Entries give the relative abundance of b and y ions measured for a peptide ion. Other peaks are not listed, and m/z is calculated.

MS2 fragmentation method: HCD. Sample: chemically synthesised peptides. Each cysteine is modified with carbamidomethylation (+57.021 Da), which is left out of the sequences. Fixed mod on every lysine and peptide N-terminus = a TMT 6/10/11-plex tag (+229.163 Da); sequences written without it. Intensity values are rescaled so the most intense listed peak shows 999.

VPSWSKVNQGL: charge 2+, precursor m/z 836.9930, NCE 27
	317.182 <10> (y3)
	329.239 <999> (b1)
	426.291 <10> (b2)
	431.225 <10> (y4)
	513.323 <20> (b3)
	572.350 <30> (b6²⁺)
	621.884 <80> (b7²⁺)
	672.877 <300> (y10²⁺)
	678.906 <70> (b8²⁺)
	699.403 <20> (b4)
	742.935 <160> (b9²⁺)
	771.446 <70> (b10²⁺)
	786.435 <10> (b5)
	887.551 <10> (y6)
	974.583 <20> (y7)
	1344.747 <330> (y10)

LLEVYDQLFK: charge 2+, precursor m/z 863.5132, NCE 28
	343.254 <599> (b1)
	376.276 <569> (y1)
	456.338 <390> (b2)
	523.344 <450> (y2)
	585.381 <599> (b3)
	636.428 <210> (y3)
	684.449 <589> (b4)
	764.487 <939> (y4)
	847.513 <240> (b5)
	879.514 <330> (y5)
	962.540 <999> (b6)
	1042.577 <450> (y6)
	1090.598 <160> (b7)
	1141.646 <250> (y7)
	1203.682 <270> (b8)
	1270.688 <360> (y8)
	1350.751 <210> (b9)
	1383.772 <300> (y9)

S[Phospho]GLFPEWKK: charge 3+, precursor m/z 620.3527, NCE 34
	367.270 <80> (y2²⁺)
	376.276 <310> (y1)
	397.169 <270> (b1)
	454.190 <50> (b2)
	460.310 <490> (y3²⁺)
	524.831 <40> (y4²⁺)
	567.274 <170> (b3)
	573.358 <999> (y5²⁺)
	646.892 <350> (y6²⁺)
	714.343 <190> (b4)
	731.945 <300> (y8²⁺)
	742.391 <30> (b8²⁺)
	940.438 <60> (b6)
	1145.708 <70> (y5)

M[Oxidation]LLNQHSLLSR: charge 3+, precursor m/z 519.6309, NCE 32
	175.119 <222> (y1)
	262.151 <48> (y2)
	356.709 <174> (y6²⁺)
	375.235 <79> (y3)
	377.206 <79> (b1)
	420.738 <16> (y7²⁺)
	488.319 <270> (y4)
	490.290 <222> (b2)
	491.771 <79> (b6²⁺)
	535.287 <95> (b7²⁺)
	575.351 <999> (y5)
	590.844 <32> (y10²⁺)
	591.829 <63> (b8²⁺)
	603.374 <143> (b3)
	648.371 <16> (b9²⁺)
	712.410 <412> (y6)
	717.417 <159> (b4)
	840.469 <63> (y7)
	845.475 <222> (b5)
	954.512 <63> (y8)

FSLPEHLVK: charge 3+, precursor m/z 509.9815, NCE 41
	363.247 <80> (y4²⁺)
	376.276 <669> (y1)
	377.239 <180> (b1)
	464.271 <669> (b2)
	470.758 <140> (b6²⁺)
	475.344 <999> (y2)
	576.353 <20> (y8²⁺)
	577.355 <959> (b3)
	588.428 <529> (y3)
	674.407 <70> (b4)
	725.487 <60> (y4)
	803.450 <679> (b5)
	854.530 <20> (y5)
	940.509 <20> (b6)
	951.582 <20> (y6)

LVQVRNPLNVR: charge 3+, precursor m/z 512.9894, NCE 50
	175.119 <999> (y1)
	274.187 <140> (y2)
	299.687 <20> (y5²⁺)
	343.254 <879> (b1)
	388.230 <260> (y3)
	413.279 <340> (b5²⁺)
	434.759 <40> (y7²⁺)
	442.323 <929> (b2)
	470.301 <739> (b6²⁺)
	484.293 <50> (y8²⁺)
	501.314 <210> (y4)
	518.827 <80> (b7²⁺)
	570.381 <719> (b3)
	575.369 <120> (b8²⁺)
	597.857 <50> (y10²⁺)
	598.367 <669> (y5)
	632.390 <90> (b9²⁺)
	669.450 <190> (b4)
	712.410 <260> (y6)
	825.551 <20> (b5)
	868.511 <30> (y7)
	939.594 <30> (b6)

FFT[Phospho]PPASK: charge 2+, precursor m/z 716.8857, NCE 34
	364.729 <30> (y5²⁺)
	376.276 <70> (y1)
	377.239 <160> (b1)
	463.308 <50> (y2)
	524.307 <100> (b2)
	534.345 <40> (y3)
	631.398 <170> (y4)
	705.321 <10> (b3)
	728.450 <999> (y5)